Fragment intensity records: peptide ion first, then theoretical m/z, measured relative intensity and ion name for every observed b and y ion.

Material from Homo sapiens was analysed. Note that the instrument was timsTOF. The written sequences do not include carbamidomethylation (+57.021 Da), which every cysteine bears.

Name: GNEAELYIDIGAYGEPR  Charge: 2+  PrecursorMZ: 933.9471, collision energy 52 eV
m/z 301.11 (I 77) <b3>
m/z 372.15 (I 100) <b4>
m/z 458.24 (I 66) <y4>
m/z 501.19 (I 90) <b5>
m/z 692.34 (I 14) <y6>
m/z 749.36 (I 45) <y7>
m/z 777.34 (I 77) <b7>
m/z 862.44 (I 10) <y8>
m/z 977.47 (I 91) <y9>
m/z 1090.55 (I 58) <y10>
m/z 1118.54 (I 61) <b10>
m/z 1253.62 (I 65) <y11>
m/z 1366.70 (I 10) <y12>

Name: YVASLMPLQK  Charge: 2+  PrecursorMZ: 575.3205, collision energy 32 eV
m/z 263.14 (I 39) <b2>
m/z 275.17 (I 85) <y2>
m/z 334.18 (I 21) <b3>
m/z 421.21 (I 72) <b4>
m/z 485.31 (I 100) <y4>
m/z 534.29 (I 30) <b5>
m/z 616.35 (I 76) <y5>
m/z 729.43 (I 28) <y6>
m/z 816.46 (I 26) <y7>
m/z 887.50 (I 17) <y8>
m/z 986.57 (I 33) <y9>
m/z 1003.53 (I 36) <b9>

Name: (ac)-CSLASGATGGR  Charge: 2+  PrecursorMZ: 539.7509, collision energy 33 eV
m/z 290.08 (I 26) <b2>
m/z 390.21 (I 19) <y4>
m/z 403.16 (I 16) <b3>
m/z 461.25 (I 29) <y5>
m/z 518.27 (I 45) <y6>
m/z 605.30 (I 58) <y7>
m/z 676.34 (I 100) <y8>
m/z 789.42 (I 34) <y9>
m/z 847.36 (I 4) <b9>
m/z 876.45 (I 28) <y10>

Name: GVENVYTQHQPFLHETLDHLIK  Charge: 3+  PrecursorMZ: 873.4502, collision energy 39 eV
m/z 313.19 (I 56) <y5++>
m/z 373.28 (I 43) <y3>
m/z 499.25 (I 90) <b5>
m/z 510.34 (I 88) <y4>
m/z 700.83 (I 58) <b12++>
m/z 731.91 (I 44) <y12++>
m/z 763.36 (I 66) <b7>
m/z 795.94 (I 56) <y13++>
m/z 928.49 (I 59) <y15++>
m/z 940.95 (I 48) <b16++>
m/z 968.54 (I 23) <y8>
m/z 979.02 (I 51) <y16++>
m/z 997.49 (I 75) <b17++>
m/z 1028.48 (I 53) <b9>
m/z 1060.55 (I 42) <y17++>
m/z 1105.60 (I 53) <y9>
m/z 1123.53 (I 66) <b19++>
m/z 1156.54 (I 73) <b10>
m/z 1167.11 (I 54) <y19++>
m/z 1218.68 (I 100) <y10>
m/z 1462.81 (I 13) <y12>

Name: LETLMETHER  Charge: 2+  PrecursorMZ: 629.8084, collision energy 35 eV
m/z 304.16 (I 49) <y2>
m/z 344.18 (I 44) <b3>
m/z 441.22 (I 21) <y3>
m/z 542.27 (I 37) <y4>
m/z 671.31 (I 54) <y5>
m/z 717.35 (I 73) <b6>
m/z 802.35 (I 100) <y6>
m/z 915.44 (I 20) <y7>
m/z 955.46 (I 51) <b8>
m/z 1016.48 (I 89) <y8>
m/z 1145.53 (I 36) <y9>

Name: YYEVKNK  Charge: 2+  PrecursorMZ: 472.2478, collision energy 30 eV
m/z 261.16 (I 52) <y2>
m/z 327.13 (I 40) <b2>
m/z 389.25 (I 100) <y3>
m/z 456.18 (I 55) <b3>
m/z 488.32 (I 39) <y4>
m/z 555.24 (I 64) <b4>
m/z 683.34 (I 52) <b5>

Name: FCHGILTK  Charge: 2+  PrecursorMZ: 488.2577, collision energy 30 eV
m/z 308.11 (I 61) <b2>
m/z 361.24 (I 51) <y3>
m/z 445.17 (I 50) <b3>
m/z 474.33 (I 39) <y4>
m/z 502.19 (I 60) <b4>
m/z 531.35 (I 100) <y5>
m/z 615.27 (I 87) <b5>
m/z 668.41 (I 88) <y6>
m/z 728.35 (I 21) <b6>
m/z 828.44 (I 63) <y7>
m/z 829.40 (I 49) <b7>

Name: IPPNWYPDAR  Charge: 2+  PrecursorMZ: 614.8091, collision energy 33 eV
m/z 246.16 (I 22) <y2>
m/z 308.20 (I 37) <b3>
m/z 458.24 (I 100) <y4>
m/z 608.32 (I 9) <b5>
m/z 621.30 (I 23) <y5>
m/z 807.38 (I 24) <y6>
m/z 921.42 (I 17) <y7>
m/z 1018.47 (I 45) <y8>

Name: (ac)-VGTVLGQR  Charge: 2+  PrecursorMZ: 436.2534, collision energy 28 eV
m/z 300.16 (I 51) <b3>
m/z 303.18 (I 48) <y2>
m/z 360.20 (I 87) <y3>
m/z 473.28 (I 100) <y4>
m/z 572.35 (I 51) <y5>

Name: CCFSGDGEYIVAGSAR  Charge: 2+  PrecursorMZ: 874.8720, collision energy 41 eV
m/z 321.07 (I 48) <b2>
m/z 390.21 (I 65) <y4>
m/z 461.25 (I 32) <y5>
m/z 468.14 (I 44) <b3>
m/z 555.17 (I 45) <b4>
m/z 560.32 (I 78) <y6>
m/z 673.40 (I 28) <y7>
m/z 727.22 (I 36) <b6>
m/z 836.46 (I 37) <y8>
m/z 913.28 (I 53) <b8>
m/z 965.51 (I 100) <y9>
m/z 1022.53 (I 43) <y10>
m/z 1076.34 (I 31) <b9>
m/z 1137.55 (I 34) <y11>
m/z 1194.57 (I 25) <y12>
m/z 1281.61 (I 10) <y13>
m/z 1359.53 (I 5) <b12>
m/z 1428.68 (I 17) <y14>

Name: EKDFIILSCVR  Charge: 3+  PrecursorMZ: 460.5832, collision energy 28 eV
m/z 373.17 (I 21) <b3>
m/z 434.22 (I 28) <y3>
m/z 504.29 (I 29) <y8++>
m/z 520.24 (I 36) <b4>
m/z 521.25 (I 85) <y4>
m/z 633.32 (I 33) <b5>
m/z 634.33 (I 100) <y5>
m/z 746.41 (I 39) <b6>
m/z 747.42 (I 76) <y6>

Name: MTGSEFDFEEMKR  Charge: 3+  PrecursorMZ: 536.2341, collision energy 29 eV
m/z 290.12 (I 46) <b3>
m/z 434.25 (I 44) <y3>
m/z 551.26 (I 69) <y8++>
m/z 563.30 (I 100) <y4>
m/z 659.29 (I 37) <y10++>
m/z 687.80 (I 48) <y11++>
m/z 692.34 (I 62) <y5>
m/z 738.33 (I 74) <y12++>
m/z 768.29 (I 17) <b7>
m/z 839.41 (I 60) <y6>
m/z 954.43 (I 73) <y7>
m/z 1101.50 (I 23) <y8>
m/z 1230.55 (I 49) <y9>
m/z 1317.58 (I 31) <y10>

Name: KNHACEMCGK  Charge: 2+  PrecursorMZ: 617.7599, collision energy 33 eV
m/z 364.16 (I 26) <y3>
m/z 380.20 (I 27) <b3>
m/z 495.21 (I 100) <y4>
m/z 624.25 (I 42) <y5>
m/z 740.31 (I 5) <b6>
m/z 784.28 (I 26) <y6>
m/z 855.32 (I 35) <y7>
m/z 871.35 (I 12) <b7>
m/z 992.37 (I 45) <y8>
m/z 1088.41 (I 26) <b9>
m/z 1106.42 (I 28) <y9>